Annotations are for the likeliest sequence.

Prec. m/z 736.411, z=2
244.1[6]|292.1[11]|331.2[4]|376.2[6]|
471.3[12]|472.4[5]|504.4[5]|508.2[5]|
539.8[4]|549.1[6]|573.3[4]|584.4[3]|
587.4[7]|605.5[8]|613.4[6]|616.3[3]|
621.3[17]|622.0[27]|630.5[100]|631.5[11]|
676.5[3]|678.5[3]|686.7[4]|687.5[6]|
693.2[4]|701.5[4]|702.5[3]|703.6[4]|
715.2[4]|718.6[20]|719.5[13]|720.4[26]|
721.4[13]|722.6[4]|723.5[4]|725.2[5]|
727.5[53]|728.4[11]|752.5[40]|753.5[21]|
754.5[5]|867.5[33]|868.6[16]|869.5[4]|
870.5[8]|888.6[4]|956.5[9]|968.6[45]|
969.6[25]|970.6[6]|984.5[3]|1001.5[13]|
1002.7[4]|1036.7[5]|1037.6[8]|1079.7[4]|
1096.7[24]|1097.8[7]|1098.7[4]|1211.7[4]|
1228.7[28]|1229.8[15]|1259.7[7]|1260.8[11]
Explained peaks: 244.1 = y2, 376.2 = b3, 471.3 = y5, 472.4 = y5 iso1, 504.4 = b4, 584.4 = y6, 587.4 = b5-H2O, 605.5 = b5, 630.5 = y12^2+, 720.4 = b6, 721.4 = b6 iso1, 727.5 = p-H2O^2+, 752.5 = y8, 753.5 = y8 iso1, 867.5 = y9, 868.6 = y9 iso1, 870.5 = b8-H2O, 888.6 = b8, 968.6 = y10, 969.6 = y10 iso1, 984.5 = b9-NH3, 1001.5 = b9, 1002.7 = b9 iso1, 1096.7 = y11, 1097.8 = y11 iso1, 1211.7 = b12-NH3, 1228.7 = b12, 1229.8 = b12 iso1, 1259.7 = y12
Candidate: VLYQTDPALGGLPK
Certainty: confident, 99%
Also possible: none found
PTMs: none; Bonds covered: 8 of 13; Stretches of unproven order: V1-L2, P7-A8, G10-L12, P13-K14

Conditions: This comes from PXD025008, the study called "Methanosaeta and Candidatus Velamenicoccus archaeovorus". Sample details: run type: fraction series; organism: Methanosaeta and Candidatus Velamenicoccus archaeovorus (enrichment culture); material: cells; medium: methanogenic medium with limonene as carbon source; fraction: gel slice 01. Protease used: trypsin. The instrument in this experiment was LTQ Orbitrap Velos; ions were fragmented by CID. Fragment masses are of low resolution, good to about 0.5 m/z.